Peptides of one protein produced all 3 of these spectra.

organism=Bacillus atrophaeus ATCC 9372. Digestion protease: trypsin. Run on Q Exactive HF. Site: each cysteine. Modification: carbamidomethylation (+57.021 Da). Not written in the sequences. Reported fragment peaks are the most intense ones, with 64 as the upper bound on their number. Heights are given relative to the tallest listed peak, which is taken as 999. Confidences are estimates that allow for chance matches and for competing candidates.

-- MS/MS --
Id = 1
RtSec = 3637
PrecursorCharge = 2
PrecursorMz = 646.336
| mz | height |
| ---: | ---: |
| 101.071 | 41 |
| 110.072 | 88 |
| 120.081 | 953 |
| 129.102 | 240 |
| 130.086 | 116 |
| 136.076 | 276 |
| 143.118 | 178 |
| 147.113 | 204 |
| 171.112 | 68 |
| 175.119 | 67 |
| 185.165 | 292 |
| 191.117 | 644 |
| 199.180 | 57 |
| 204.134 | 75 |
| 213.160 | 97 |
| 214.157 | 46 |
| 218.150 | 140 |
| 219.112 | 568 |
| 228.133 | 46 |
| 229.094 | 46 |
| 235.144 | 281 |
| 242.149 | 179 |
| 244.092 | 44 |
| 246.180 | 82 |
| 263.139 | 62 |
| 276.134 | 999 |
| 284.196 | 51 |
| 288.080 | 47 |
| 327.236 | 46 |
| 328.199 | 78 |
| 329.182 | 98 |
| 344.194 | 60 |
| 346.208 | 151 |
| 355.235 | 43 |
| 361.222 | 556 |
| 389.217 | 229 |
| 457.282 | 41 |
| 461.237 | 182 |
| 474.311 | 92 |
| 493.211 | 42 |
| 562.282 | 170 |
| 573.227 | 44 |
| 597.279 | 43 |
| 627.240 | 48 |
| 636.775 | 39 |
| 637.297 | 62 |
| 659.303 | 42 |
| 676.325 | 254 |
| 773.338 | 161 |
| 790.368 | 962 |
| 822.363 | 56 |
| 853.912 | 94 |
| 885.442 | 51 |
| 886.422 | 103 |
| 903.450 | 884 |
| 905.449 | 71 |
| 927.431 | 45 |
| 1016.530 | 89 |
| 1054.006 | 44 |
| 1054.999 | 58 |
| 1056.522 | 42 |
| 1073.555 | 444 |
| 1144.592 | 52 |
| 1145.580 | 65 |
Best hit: FAGLINNTDQAK (very strong)
Labelled peaks: 147.113 y1 +K, 218.150 y2 +A, 346.208 y3 +Q, 461.237 y4 +D, 562.282 y5 +T, 676.325 y6 +N, 790.368 y7 +N, 903.450 y8 +I, 1016.530 y9 +L, 1073.555 y10 +G, 1144.592 y11 +A, 219.112 b2 +FA, 276.134 b3 +G, 389.217 b4 +L, 129.102 y1-H2O, 130.086 y1-NH3, 328.199 y3-H2O, 329.182 y3-NH3, 659.303 y6-NH3, 773.338 y7-NH3, 885.442 y8-H2O, 886.422 y8-NH3, 191.117 a2, 361.222 a4, 143.118 internal GL-CO, 171.112 internal GL, 228.133 internal IN, 229.094 internal NN, 242.149 internal AGL, 244.092 internal DQ, 284.196 internal GLI, 355.235 internal AGLI, 101.071 Q immonium, 120.081 F immonium

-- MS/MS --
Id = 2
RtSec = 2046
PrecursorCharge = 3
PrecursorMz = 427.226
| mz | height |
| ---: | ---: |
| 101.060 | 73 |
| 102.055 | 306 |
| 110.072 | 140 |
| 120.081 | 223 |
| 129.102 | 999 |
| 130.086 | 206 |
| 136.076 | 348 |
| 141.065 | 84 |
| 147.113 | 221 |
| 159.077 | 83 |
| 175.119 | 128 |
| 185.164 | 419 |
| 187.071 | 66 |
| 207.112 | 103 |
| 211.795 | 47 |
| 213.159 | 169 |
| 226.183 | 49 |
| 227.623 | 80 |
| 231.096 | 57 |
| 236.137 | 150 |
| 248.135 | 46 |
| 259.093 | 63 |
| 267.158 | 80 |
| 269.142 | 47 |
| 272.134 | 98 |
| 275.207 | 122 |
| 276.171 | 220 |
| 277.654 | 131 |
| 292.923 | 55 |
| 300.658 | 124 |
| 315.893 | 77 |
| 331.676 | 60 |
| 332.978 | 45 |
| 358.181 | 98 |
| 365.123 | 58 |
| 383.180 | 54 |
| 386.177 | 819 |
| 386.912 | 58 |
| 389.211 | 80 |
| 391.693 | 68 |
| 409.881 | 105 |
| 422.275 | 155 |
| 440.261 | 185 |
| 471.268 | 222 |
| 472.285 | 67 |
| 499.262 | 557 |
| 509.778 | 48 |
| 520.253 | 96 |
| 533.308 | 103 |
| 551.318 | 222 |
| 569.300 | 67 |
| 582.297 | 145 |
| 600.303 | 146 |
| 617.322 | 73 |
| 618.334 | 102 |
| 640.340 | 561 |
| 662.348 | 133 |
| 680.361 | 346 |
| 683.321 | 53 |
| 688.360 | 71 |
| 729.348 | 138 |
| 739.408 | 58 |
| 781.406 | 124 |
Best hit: DRNLTEEFKK (very strong)
Labelled peaks: 147.113 y1 +K, 275.207 y2 +K, 422.275 y3 +F, 551.318 y4 +E, 680.361 y5 +E, 781.406 y6 +T, 272.134 b2 +DR, 386.177 b3 +N, 499.262 b4 +L, 600.303 b5 +T, 300.658 b5²⁺, 729.348 b6 +E, 129.102 y1-H2O, 130.086 y1-NH3, 533.308 y4-H2O, 267.158 y4-H2O²⁺, 662.348 y5-H2O, 331.676 y5-H2O²⁺, 582.297 b5-H2O, 358.181 a3, 471.268 a4, 231.096 internal TE, 259.093 internal EE, 276.171 internal FK, 102.055 E immonium, 120.081 F immonium
Probable co-eluting peptide: IVAEAPPR, 2+, precursor 426.75. Ions: 175.119 y1, 213.159 b2, 440.261 y4, 569.300 y5, 640.340 y6, 739.408 y7

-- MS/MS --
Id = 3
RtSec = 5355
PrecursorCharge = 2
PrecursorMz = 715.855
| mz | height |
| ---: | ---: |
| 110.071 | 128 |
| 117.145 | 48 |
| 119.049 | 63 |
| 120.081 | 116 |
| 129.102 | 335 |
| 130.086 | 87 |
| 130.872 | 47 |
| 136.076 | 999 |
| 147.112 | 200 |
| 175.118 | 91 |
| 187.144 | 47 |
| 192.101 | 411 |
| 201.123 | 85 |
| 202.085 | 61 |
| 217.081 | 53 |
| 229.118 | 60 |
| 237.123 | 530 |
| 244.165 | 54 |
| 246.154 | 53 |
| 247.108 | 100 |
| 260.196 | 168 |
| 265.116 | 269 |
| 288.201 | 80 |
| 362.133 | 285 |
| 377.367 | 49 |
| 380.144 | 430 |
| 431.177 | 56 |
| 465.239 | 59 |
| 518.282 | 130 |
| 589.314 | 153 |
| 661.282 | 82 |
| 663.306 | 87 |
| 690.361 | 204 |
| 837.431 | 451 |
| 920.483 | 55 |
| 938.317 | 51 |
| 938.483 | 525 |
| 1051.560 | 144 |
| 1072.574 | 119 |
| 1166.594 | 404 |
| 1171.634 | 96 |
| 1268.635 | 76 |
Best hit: YTDLTFTAEEIK (very strong)
Labelled peaks: 147.112 y1 +K, 260.196 y2 +I, 518.282 y4 +EE, 589.314 y5 +A, 690.361 y6 +T, 837.431 y7 +F, 938.483 y8 +T, 1051.560 y9 +L, 1166.594 y10 +D, 265.116 b2 +YT, 380.144 b3 +D, 129.102 y1-H2O, 130.086 y1-NH3, 920.483 y8-H2O, 247.108 b2-H2O, 362.133 b3-H2O, 237.123 a2, 201.123 internal DL-CO, 217.081 internal TD, 229.118 internal DL, 431.177 internal TAEE, 120.081 F immonium, 136.076 Y immonium

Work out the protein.
Alkaline phosphatase 4 (BATR1942_02305, A0ABM5LUH3).

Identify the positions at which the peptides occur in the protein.
DRNLTEEFKK (205-214), YTDLTFTAEEIK (374-385), FAGLINNTDQAK (437-448).

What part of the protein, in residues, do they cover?
A total of 34 of 458 residues (7%).